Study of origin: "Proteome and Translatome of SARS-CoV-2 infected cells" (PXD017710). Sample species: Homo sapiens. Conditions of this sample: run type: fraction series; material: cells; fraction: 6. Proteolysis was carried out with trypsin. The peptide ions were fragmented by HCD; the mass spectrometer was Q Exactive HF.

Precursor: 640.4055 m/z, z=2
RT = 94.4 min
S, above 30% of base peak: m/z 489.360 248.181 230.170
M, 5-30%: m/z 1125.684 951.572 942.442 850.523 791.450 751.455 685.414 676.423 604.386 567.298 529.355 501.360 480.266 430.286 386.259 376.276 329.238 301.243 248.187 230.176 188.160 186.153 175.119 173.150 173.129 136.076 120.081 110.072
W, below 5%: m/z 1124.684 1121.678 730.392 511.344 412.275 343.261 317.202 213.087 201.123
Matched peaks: y1 at 376.276; y2 at 489.360; y3 at 604.386; y4 at 751.455; y5 at 850.523; y6 at 951.572; b1 at 329.238; b2 at 430.286; b3 at 529.355; b4 at 676.423; b5 at 791.450; b2-H2O at 412.275; b3-H2O at 511.344; a1 at 301.243; a3 at 501.360; TV-CO internal at 173.129; TV internal at 201.123; immonium F at 120.081; cleaved tag at 230.170
Candidate: (tmt)-VTVFDLK(tmt)
Match confidence: very strong
Not ruled out: n/a
Mods: a TMT 6/10/11-plex tag on the N-terminus and a TMT 6/10/11-plex tag on K7; Formula: C55[13C]8H104N10[15N]2O15; Calculated mass: 1278.7953 Da; Share of listed intensity explained: 62%; Bonds covered: 6 of 6; Protein: Periodic tryptophan protein 2 homolog (PWP2, Q15269); Order not fixed by the main ion series: none